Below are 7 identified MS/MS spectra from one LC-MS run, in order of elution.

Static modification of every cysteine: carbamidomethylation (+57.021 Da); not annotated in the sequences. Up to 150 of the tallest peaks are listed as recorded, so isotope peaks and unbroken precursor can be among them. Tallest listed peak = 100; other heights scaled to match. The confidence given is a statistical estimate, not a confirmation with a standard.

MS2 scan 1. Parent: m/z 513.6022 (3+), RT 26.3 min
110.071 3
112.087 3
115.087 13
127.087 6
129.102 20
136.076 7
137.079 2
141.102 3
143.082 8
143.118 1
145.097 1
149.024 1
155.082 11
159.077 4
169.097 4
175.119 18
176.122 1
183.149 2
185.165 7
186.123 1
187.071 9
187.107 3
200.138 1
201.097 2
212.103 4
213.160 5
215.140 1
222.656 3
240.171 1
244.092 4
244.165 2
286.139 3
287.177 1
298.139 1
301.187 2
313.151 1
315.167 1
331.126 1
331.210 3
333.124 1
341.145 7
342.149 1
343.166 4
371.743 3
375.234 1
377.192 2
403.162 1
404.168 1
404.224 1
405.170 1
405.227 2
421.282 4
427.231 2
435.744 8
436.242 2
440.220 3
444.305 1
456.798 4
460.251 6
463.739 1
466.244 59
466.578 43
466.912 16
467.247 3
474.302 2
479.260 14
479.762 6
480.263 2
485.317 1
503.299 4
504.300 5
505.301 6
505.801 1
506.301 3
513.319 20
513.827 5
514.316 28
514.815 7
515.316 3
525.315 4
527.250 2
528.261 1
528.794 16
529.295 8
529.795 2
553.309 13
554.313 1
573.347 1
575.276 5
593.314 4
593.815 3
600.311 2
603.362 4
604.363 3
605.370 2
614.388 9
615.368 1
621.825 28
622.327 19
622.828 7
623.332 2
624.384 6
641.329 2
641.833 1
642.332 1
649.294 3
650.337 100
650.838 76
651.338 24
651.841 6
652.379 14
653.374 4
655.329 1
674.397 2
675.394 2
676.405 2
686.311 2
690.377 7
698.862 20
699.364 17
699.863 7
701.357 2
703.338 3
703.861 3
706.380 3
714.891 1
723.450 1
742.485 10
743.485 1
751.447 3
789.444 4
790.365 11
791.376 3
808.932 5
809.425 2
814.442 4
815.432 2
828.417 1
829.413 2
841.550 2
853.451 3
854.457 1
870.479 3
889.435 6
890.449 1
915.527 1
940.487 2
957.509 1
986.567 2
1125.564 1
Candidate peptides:
- AAPGGEVSPAEELRR: almost certain, 99%
Modifications: none
Elemental formula: C64H107N21O23
Share of listed intensity explained: 60%
Annotation: 650.34: y12++; 650.84: y12++ 13C; 466.24: y13+++; 466.58: y13+++ 13C; 621.83: y11++; 651.34: y12++ 13C2; 698.86: y13++; 622.33: y11++ 13C; 175.12: y1+; 699.36: y13++ 13C; 528.79: y9++; 466.91: y13+++ 13C2; 479.26: y8++; 115.09: a2+; 143.08: b2+; 529.30: y9++ 13C; 435.74: y7++; 341.15: int PGGE; 622.83: y11++ 13C2; 699.86: y13++ 13C2; 479.76: y8++ 13C; 651.84: y12++ 13C3; 212.10: int PGG; 244.09: int GGE; 593.31: y10++; 853.45: y7-NH3+; 286.14: int GEV; 870.48: y7+; 593.82: y10++ 13C; 112.09: Imm-R-NH3; 467.25: y13+++ 13C3; 222.66: y3++; 940.49: y8-NH3+; 641.33: y12-H2O++; 436.24: y7++ 13C; 427.23: y7-NH3++; 527.25: int PGGEVS; 480.26: y8++ 13C2; 529.80: y9++ 13C2; 623.33: y11++ 13C3; 854.46: y7-NH3+ 13C; 641.83: y12-H2O++ 13C; 444.31: y3+; 342.15: int PGGE 13C; 287.18: y4++; 957.51: y8+; 298.14: int PAE; 176.12: y1+ 13C; 573.35: y4+; 642.33: y12-H2O++ 13C2

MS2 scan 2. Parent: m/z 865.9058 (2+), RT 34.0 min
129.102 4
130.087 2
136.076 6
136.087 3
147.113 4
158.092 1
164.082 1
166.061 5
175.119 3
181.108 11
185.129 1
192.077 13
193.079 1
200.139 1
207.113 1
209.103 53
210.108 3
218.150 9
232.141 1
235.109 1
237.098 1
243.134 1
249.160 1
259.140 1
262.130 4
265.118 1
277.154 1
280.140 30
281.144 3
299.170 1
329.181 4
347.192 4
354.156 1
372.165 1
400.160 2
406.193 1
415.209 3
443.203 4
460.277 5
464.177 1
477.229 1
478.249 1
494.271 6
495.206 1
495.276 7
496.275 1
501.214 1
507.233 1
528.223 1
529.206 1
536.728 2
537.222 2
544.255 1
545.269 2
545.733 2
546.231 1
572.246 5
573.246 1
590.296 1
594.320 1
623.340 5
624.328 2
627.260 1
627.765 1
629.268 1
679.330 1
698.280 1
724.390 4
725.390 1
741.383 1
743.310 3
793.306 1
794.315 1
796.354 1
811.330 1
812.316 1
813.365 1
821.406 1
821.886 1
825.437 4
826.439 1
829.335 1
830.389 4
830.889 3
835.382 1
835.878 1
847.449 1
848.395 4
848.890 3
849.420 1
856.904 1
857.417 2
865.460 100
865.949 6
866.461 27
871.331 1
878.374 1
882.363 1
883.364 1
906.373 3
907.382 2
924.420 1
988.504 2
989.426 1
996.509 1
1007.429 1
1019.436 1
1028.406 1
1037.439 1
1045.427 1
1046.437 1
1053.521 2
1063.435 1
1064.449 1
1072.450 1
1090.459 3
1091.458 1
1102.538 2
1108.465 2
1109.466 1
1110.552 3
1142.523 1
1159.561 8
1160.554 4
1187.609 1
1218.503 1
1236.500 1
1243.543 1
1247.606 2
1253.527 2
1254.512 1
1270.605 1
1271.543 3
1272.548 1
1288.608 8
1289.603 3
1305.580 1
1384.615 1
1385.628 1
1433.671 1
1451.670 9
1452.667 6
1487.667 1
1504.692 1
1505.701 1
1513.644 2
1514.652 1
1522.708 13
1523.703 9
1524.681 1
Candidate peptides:
- AHAYEGNYTTYLEAK: almost certain, 99%
Modifications: none
Elemental formula: C78H111N19O26
Share of listed intensity explained: 55%
Annotation: 209.10: b2+; 280.14: b3+; 1522.71: y13+; 181.11: a2+; 1451.67: y12+; 1523.70: y13+ 13C; 218.15: y2+; 1159.56: y10+; 1288.61: y11+; 136.08: Imm-Y; 1452.67: y12+ 13C; 623.34: y5+; 572.25: b5+; 460.28: y4+; 443.20: b4+; 329.18: y3-H2O+; 724.39: y6+; 129.10: y1-H2O+; 830.39: y14++; 347.19: y3+; 147.11: y1+; 262.13: b3-H2O+; 825.44: y7+; 1160.55: y10+ 13C; 830.89: y14++ 13C; 1289.60: y11+ 13C; 1271.54: b11+; 906.37: b8+; 1090.46: b10-H2O+; 743.31: b7+; 210.11: b2+ 13C; 415.21: a4+; 281.14: b3+ 13C; 130.09: y1-NH3+; 988.50: y8+; 1108.47: b10+; 545.73: b10-H2O++; 1102.54: y9+; 1253.53: b11-H2O+; 907.38: b8+ 13C; 544.26: a5+; 1384.62: b12+; 1270.61: y11-H2O+; 627.26: b11-H2O++; 856.90: precursor-H2O++; 1007.43: b9+; 1505.70: y13-H2O+ 13C; 243.13: int LE; 1091.46: b10-H2O+ 13C; 200.14: y2-H2O+; 1272.55: b11+ 13C; 826.44: y7+ 13C; 725.39: y6+ 13C; 1504.69: y13-H2O+; 629.27: b6+; 1109.47: b10+ 13C; 1433.67: y12-H2O+; 1385.63: b12+ 13C; 235.11: int AY; 265.12: int YT; 372.17: int HAY; 878.37: a8+; 277.15: int YL; 207.11: int AY-CO; 1254.51: b11-NH3+; 573.25: b5+ 13C; 249.16: int YL-CO; 495.21: b9-H2O++; 546.23: b10-H2O++ 13C; 627.77: b11-H2O++ 13C; 464.18: int YEGN; 1243.54: a11+

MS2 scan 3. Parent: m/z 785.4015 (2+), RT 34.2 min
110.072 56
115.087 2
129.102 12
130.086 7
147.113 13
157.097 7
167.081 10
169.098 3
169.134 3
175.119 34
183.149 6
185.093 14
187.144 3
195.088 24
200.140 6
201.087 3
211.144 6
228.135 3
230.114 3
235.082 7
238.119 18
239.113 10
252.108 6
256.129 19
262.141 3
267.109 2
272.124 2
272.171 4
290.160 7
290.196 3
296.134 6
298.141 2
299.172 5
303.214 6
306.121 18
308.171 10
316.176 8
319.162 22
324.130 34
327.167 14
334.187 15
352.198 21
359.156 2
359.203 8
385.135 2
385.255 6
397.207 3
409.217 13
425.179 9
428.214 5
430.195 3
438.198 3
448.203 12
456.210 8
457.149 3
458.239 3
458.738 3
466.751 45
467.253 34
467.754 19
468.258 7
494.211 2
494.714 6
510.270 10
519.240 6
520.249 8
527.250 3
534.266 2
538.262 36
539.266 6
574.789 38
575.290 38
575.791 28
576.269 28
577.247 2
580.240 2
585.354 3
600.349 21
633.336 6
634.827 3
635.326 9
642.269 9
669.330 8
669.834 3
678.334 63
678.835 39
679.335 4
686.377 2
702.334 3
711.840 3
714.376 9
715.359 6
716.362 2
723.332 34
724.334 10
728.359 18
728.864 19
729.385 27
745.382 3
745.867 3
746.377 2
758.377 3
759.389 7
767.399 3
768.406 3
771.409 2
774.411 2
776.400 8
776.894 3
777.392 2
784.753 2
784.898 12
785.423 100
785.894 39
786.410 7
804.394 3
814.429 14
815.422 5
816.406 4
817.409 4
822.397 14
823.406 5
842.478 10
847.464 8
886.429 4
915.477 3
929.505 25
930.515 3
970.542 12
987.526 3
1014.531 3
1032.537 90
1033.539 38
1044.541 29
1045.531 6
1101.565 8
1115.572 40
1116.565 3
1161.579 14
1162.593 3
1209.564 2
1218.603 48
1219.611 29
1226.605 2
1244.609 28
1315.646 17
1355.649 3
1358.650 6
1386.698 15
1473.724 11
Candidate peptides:
- LTHGEPLVFGAEGDK: almost certain, 99%
Modifications: none
Elemental formula: C70H108N18O23
Share of listed intensity explained: 45%
Annotation: 1032.54: y10+; 678.33: y13++; 110.07: Imm-H; 1218.60: y12+; 678.84: y13++ 13C; 1033.54: y10+ 13C; 538.26: b5+; 723.33: y7+; 324.13: int HGE; 1219.61: y12+ 13C; 576.27: y6+; 195.09: int HG; 319.16: y3+; 352.20: b3+; 728.86: y14++; 306.12: int HGE-H2O; 334.19: b3-H2O+; 822.40: y8+; 1161.58: y11+; 409.22: b4+; 147.11: y1+; 448.20: y4+; 129.10: y1-H2O+; 510.27: a5+; 239.11: int TH; 724.33: y7+ 13C; 635.33: b6+; 425.18: int THGE; 847.46: b8+; 776.40: precursor-H2O++; 520.25: b5-H2O+; 669.33: y13-H2O++; 130.09: y1-NH3+; 539.27: b5+ 13C; 211.14: int PL; 519.24: y5+; 296.13: int THG; 183.15: int PL-CO; 823.41: y8+ 13C; 679.34: y13++ 13C2; 1355.65: y13+; 262.14: y2+; 187.14: a2+; 430.20: y4-H2O+; 1162.59: y11+ 13C; 669.83: y13-H2O++ 13C; 397.21: int GEPL; 201.09: int AE; 1014.53: y10-H2O+; 804.39: y8-H2O+

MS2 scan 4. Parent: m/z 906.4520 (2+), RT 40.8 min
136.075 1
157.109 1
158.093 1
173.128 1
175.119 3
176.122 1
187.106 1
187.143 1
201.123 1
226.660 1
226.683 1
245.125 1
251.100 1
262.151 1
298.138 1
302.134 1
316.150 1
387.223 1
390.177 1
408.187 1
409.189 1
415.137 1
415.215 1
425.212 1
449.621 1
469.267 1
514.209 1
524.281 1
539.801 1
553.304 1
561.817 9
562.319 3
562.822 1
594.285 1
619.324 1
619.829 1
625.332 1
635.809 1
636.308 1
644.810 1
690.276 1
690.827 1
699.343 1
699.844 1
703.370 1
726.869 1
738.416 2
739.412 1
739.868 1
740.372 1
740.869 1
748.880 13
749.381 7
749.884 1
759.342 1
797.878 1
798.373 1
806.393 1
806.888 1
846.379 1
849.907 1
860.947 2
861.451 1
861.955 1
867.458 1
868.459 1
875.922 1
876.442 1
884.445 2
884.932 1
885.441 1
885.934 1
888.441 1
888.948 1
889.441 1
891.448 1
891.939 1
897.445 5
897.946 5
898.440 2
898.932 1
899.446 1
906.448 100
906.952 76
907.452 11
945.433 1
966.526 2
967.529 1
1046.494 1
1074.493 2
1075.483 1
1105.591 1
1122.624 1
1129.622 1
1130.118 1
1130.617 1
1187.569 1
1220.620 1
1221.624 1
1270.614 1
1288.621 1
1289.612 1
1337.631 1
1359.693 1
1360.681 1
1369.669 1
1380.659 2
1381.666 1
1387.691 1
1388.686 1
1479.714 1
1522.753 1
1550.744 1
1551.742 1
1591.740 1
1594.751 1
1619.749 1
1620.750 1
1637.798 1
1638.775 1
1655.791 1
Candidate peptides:
- LSDVCDRVELTVYSR: almost certain, 99%
Modifications: only the fixed ones
Elemental formula: C76H126N22O27S
Share of listed intensity explained: 94%
Annotation: 906.45: precursor++; 906.95: precursor++ 13C; 748.88: y12++; 907.45: precursor++ 13C2; 561.82: y9++; 749.38: y12++ 13C; 897.95: precursor-H2O++ 13C; 897.45: precursor-H2O++; 562.32: y9++ 13C; 175.12: y1+; 738.42: y6+; 898.44: precursor-H2O++ 13C2; 1380.66: y11-NH3+; 966.53: y8+; 1074.49: b9+; 1387.69: b12+; 867.46: y7+; 316.15: b3+; 408.19: y3-NH3+; 425.21: y3+; 749.88: y12++ 13C2; 1637.80: b14+; 806.39: y13++; 245.13: y2-NH3+; 1288.62: b11+; 625.33: y5+; 1220.62: y10-NH3+; 262.15: y2+; 1388.69: b12+ 13C; 1359.69: a12+; 635.81: b11-H2O++; 1550.74: b13+; 1381.67: y11-NH3+ 13C; 158.09: y1-NH3+; 846.38: b7+; 136.08: Imm-Y; 387.22: a4+; 619.32: y10++; 298.14: b3-H2O+; 524.28: y4+; 1187.57: b10+; 699.34: y11++; 1221.62: y10-NH3+ 13C; 553.30: y9-NH3++; 797.88: y13-NH3++; 967.53: y8+ 13C; 806.89: y13++ 13C; 1105.59: y9-NH3+; 636.31: b11-H2O++ 13C; 1551.74: b13+ 13C; 415.22: b4+; 868.46: y7+ 13C; 1046.49: a9+; 201.12: b2+; 849.91: y14++; 1270.61: b11-H2O+; 1619.75: b14-H2O+; 739.87: y12-H2O++; 798.37: y13-NH3++ 13C; 173.13: a2+; 945.43: b8+; 740.37: y12-H2O++ 13C; 1594.75: y13-NH3+; 562.82: y9++ 13C2; 644.81: b11++; 1122.62: y9+; 1479.71: y12-NH3+; 690.83: y11-NH3++; 690.28: b6+; 1620.75: b14-H2O+ 13C; 594.29: b10++; 251.10: int YS; 740.87: y12-H2O++ 13C2; 1522.75: a13+; 1369.67: b12-H2O+; 619.83: y10++ 13C; 699.84: y11++ 13C; 157.11: y1-H2O+; 302.13: int SDV; 176.12: y1+ 13C; 409.19: y3-NH3+ 13C

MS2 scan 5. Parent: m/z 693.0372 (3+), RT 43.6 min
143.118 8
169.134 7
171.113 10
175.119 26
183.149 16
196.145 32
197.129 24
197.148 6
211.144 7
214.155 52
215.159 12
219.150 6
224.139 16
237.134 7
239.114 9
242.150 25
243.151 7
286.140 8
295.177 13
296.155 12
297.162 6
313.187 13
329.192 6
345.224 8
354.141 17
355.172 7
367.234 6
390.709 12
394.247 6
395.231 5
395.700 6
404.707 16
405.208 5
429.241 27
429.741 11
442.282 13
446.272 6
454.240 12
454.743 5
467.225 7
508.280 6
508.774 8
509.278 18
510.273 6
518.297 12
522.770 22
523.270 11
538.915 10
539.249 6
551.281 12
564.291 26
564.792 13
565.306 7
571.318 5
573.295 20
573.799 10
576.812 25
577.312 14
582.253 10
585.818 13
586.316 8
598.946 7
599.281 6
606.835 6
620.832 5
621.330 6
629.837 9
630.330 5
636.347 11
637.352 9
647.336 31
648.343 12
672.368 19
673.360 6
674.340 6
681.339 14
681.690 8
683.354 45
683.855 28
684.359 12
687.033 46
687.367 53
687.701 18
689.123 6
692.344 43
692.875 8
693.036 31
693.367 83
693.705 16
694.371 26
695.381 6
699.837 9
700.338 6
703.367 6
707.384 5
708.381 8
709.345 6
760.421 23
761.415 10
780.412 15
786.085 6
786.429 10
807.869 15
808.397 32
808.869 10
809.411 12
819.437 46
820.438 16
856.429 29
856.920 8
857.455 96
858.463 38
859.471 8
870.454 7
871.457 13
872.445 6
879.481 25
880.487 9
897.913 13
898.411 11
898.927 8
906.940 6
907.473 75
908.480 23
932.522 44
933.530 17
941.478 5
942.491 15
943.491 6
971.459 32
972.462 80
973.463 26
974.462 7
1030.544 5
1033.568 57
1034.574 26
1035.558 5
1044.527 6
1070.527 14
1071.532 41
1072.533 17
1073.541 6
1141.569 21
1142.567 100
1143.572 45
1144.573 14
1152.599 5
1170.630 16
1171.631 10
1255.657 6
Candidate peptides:
- HVRDNSVVHTLFTEIGPR: almost certain, 99%
Modifications: none
Elemental formula: C91H145N29O27
Share of listed intensity explained: 36%
Annotation: 907.47: b8+; 1033.57: y9+; 687.37: precursor-H2O+++ 13C; 819.44: y7+; 687.03: precursor-H2O+++; 932.52: y8+; 808.40: b7+; 693.04: precursor+++; 1034.57: y9+ 13C; 175.12: y1+; 564.29: b10-H2O++; 879.48: a8+; 576.81: y10-H2O++; 908.48: b8+ 13C; 522.77: b9++; 573.30: b10++; 672.37: y6+; 687.70: precursor-H2O+++ 13C2; 933.53: y8+ 13C; 820.44: y7+ 13C; 1170.63: y10+; 404.71: b7++; 780.41: a7+; 577.31: y10-H2O++ 13C; 681.34: a6+; 442.28: y4+; 564.79: b10-H2O++ 13C; 585.82: y10++; 454.24: b8++; 809.41: b14-H2O++; 523.27: b9++ 13C; 1171.63: y10+ 13C; 573.80: b10++ 13C; 880.49: a8+ 13C; 629.84: b11++; 586.32: y10++ 13C; 508.77: y9-NH3++; 237.13: b2+; 355.17: b6++; 1044.53: b9+; 508.28: y9-H2O++; 329.19: y3+; 709.35: b6+; 703.37: b12++; 395.70: b7-H2O++; 621.33: b11-NH3++; 405.21: b7++ 13C; 454.74: b8++ 13C; 571.32: y5+; 620.83: b11-H2O++
Further peaks fit a co-eluting peptide: AAVAEAYAAGYLGR, 2+, precursor 691.86. Ions: 242.15: b3+; 313.19: b4+; 345.22: y3+; 565.31: y5+; 636.35: y6+; 707.38: y7+; 941.48: y9+; 1070.53: y10+; 1141.57: y11+

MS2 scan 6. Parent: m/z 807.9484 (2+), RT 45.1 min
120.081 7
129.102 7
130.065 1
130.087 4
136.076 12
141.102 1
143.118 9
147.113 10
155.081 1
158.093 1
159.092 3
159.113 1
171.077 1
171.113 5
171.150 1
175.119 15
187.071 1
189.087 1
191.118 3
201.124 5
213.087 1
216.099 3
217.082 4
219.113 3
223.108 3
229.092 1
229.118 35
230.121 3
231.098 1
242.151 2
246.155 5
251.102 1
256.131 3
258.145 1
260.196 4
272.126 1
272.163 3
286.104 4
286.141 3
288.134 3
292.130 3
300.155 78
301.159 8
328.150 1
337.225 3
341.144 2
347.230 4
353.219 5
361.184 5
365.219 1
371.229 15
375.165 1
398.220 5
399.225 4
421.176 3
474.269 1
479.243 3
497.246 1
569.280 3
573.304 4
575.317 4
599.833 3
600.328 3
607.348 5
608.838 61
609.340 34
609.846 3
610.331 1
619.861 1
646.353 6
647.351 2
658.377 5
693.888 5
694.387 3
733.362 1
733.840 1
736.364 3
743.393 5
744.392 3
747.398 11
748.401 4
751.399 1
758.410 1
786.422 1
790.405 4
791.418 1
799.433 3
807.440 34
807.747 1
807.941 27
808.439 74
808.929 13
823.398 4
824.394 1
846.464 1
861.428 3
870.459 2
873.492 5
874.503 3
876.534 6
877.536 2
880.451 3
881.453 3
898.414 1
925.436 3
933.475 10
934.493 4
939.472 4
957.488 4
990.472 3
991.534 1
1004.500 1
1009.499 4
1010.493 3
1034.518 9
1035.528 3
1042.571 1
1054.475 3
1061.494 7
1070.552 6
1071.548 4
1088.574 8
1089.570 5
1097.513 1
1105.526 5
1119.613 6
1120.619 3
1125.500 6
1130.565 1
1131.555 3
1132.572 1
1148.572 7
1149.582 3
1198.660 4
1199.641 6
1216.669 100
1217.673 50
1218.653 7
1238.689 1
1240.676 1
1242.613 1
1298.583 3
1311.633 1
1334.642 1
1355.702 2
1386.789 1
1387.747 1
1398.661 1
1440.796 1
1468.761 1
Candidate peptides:
- LDAVPGADRLPYSLK: almost certain, 99%
Modifications: none
Elemental formula: C73H119N19O22
Share of listed intensity explained: 56%
Annotation: 1216.67: y11+; 300.16: b3+; 608.84: y11++; 1217.67: y11+ 13C; 229.12: b2+; 609.34: y11++ 13C; 807.94: precursor++; 136.08: Imm-Y; 147.11: y1+; 143.12: int AV-CO; 301.16: b3+ 13C; 1088.57: b11-NH3+; 129.10: y1-H2O+; 1119.61: y10+; 1199.64: y11-NH3+; 876.53: y7+; 171.11: int AV; 201.12: a2+; 693.89: y13++; 658.38: y12++; 1089.57: b11-NH3+ 13C; 607.35: y5+; 130.09: y1-NH3+; 1198.66: y11-H2O+; 260.20: y2+; 347.23: y3+; 694.39: y13++ 13C; 600.33: y11-NH3++; 1120.62: y10+ 13C; 230.12: b2+ 13C; 223.11: int YS-CO; 272.16: a3+; 599.83: y11-H2O++; 799.43: precursor-NH3++; 286.14: int DAV; 609.85: y11++ 13C2; 1355.70: b13+; 877.54: y7+ 13C; 341.14: int PGAD; 187.07: int DA; 155.08: int PG; 497.25: int PGADR; 991.53: b10-NH3+; 251.10: int YS; 1386.79: y13+; 751.40: y14++; 1468.76: b14+; 610.33: int PGADRL

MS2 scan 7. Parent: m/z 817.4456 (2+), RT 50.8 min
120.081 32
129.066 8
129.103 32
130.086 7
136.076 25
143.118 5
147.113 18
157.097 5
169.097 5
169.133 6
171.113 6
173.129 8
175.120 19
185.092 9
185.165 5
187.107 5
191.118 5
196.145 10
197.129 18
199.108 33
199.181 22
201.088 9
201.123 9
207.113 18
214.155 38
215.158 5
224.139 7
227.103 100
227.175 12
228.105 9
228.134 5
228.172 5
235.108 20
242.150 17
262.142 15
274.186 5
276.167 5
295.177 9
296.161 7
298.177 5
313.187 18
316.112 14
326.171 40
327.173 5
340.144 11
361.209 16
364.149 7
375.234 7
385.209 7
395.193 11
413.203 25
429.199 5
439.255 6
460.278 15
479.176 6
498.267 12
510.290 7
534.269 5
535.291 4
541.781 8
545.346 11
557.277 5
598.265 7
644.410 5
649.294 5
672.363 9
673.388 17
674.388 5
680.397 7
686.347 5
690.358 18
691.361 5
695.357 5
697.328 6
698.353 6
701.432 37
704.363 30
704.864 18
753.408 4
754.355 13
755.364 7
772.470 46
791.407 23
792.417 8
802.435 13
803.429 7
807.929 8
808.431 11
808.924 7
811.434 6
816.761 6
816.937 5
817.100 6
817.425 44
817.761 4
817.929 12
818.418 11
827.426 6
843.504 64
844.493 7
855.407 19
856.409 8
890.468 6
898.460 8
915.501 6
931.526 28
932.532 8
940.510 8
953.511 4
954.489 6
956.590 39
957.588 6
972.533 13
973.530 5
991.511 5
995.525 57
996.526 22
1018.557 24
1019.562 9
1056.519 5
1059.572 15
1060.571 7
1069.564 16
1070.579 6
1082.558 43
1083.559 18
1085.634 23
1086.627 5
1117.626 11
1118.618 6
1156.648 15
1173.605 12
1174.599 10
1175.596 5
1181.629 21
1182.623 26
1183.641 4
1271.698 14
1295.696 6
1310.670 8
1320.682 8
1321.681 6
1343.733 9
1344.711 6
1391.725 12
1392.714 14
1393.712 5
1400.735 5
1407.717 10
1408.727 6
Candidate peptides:
- ILPEVSPAM(+15.99)GLYTVK: almost certain, 99%
Modifications: oxidation on M9
Elemental formula: C75H124N16O22S
Share of listed intensity explained: 31%
Annotation: 995.53: y9+; 1082.56: y10+; 326.17: int PEV; 129.10: y1-H2O+; 704.36: y13++; 931.53: y9-CH4SO+; 1182.62: y11+ 13C; 136.08: Imm-Y; 413.20: int PEVS; 1018.56: y10-CH4SO+; 996.53: y9+ 13C; 199.18: a2+; 1181.63: y11+; 147.11: y1+; 704.86: y13++ 13C; 1083.56: y10+ 13C; 227.18: b2+; 498.27: y9++; 808.43: precursor-H2O++; 1117.63: y11-CH4SO+; 1407.72: y13+; 1019.56: y10-CH4SO+ 13C; 672.36: y13-CH4SO++; 932.53: y9-CH4SO+ 13C; 1310.67: y12+; 898.46: y8+; 541.78: y10++; 510.29: y4+; 130.09: y1-NH3+; 680.40: y6+; 827.43: y7+; 1408.73: y13+ 13C; 439.26: int LPEV; 954.49: b9+; 327.17: int PEV 13C; 695.36: y13-H2O++; 228.17: y2-H2O+
Further peaks fit a co-eluting peptide: YAEDAELAAGVAVVTR, 2+, precursor 817.92. Ions: 175.12: y1+; 235.11: b2+; 276.17: y2+; 364.15: b3+; 375.23: y3+; 479.18: b4+; 644.41: y6+; 701.43: y7+; 772.47: y8+; 843.50: y9+; 956.59: y10+; 1085.63: y11+; 1271.70: y13+; 1400.74: y14+

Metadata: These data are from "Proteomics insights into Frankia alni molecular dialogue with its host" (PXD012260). Sample origin: Frankia alni ACN14a. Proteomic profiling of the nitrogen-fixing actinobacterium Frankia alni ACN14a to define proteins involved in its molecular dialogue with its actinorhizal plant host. Sample details: strain: ACN14a. Protein digestion was performed with trypsin. Acquired on Q Exactive.